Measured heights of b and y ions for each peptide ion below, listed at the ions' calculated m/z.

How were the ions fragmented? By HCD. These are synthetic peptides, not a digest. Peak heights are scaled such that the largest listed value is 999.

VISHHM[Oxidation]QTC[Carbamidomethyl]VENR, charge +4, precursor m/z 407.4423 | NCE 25
175.119 110 y1
213.160 90 b2
259.140 40 y4++
289.162 579 y2
317.489 40 b8+++
418.204 999 y3
425.205 180 b7++
437.251 20 b4
453.709 60 y7++
472.203 50 y11+++
475.729 320 b8++
517.273 340 y4
555.745 330 b9++
574.310 30 b5
605.279 30 b10++
677.304 70 y5
707.801 10 y11++
721.345 30 b6
950.451 40 b8

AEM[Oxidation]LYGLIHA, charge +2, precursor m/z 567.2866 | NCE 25
201.087 300 b2
227.114 310 y2
340.198 120 y3
348.122 659 b3
453.282 80 y4
461.206 270 b4
467.247 679 y8++
510.303 769 y5
522.763 80 b9++
531.768 100 y9++
624.270 140 b5
673.367 999 y6
681.291 30 b6
786.451 639 y7
794.375 50 b7
907.459 30 b8
933.486 470 y8
1044.518 20 b9

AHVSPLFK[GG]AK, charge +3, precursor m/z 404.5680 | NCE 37
147.113 120 y1
198.106 20 b4++
209.103 789 b2
218.150 280 y2
246.632 20 b5++
308.172 470 b3
395.204 999 b4
460.288 450 y3
492.257 170 b5
605.341 70 b6
607.356 370 y4
720.440 30 y5

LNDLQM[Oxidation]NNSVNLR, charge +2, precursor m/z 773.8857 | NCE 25
175.119 368 y1
228.134 289 b2
288.203 263 y2
343.161 999 b3
402.246 815 y3
456.245 289 b4
501.314 263 y4
546.267 210 y9++
584.304 210 b5
588.346 394 y5
602.809 237 y10++
660.322 263 y11++
702.389 342 y6
717.344 263 y12++
731.339 105 b6
816.432 579 y7
845.382 53 b7
959.425 53 b8
963.468 868 y8
1046.457 53 b9
1091.526 841 y9
1145.526 105 b10
1204.610 158 y10
1259.568 53 b11
1319.637 263 y11
1372.653 79 b12

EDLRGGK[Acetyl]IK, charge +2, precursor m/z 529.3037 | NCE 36
147.113 260 y1
245.077 40 b2
260.197 80 y2
350.727 10 y6++
399.709 30 b7++
407.269 999 y7++
430.302 10 y3
464.782 50 y8++
487.324 10 y4
514.262 30 b4
544.345 100 y5
628.305 70 b6
700.446 10 y6
798.410 360 b7
813.531 10 y7
911.495 100 b8

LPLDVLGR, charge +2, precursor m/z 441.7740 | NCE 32
175.119 30 y1
211.144 280 b2
232.140 60 y2
324.228 10 b3
345.224 110 y3
385.232 999 y7++
439.255 20 b4
444.293 270 y4
538.324 20 b5
559.320 839 y5
672.404 719 y6
769.457 320 y7

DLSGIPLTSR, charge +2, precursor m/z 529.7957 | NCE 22
229.118 200 b2
287.171 50 y5++
316.150 70 b3
363.199 10 y3
373.172 180 b4
415.740 40 y8++
486.256 320 b5
573.336 999 y5
686.420 20 y6
743.441 80 y7
830.473 210 y8

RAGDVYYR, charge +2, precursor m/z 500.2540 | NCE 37
175.119 999 y1
338.182 839 y2
400.194 539 b4
499.262 400 b5
600.314 420 y4
662.326 440 b6
772.362 150 y6
825.389 120 b7
843.400 340 y7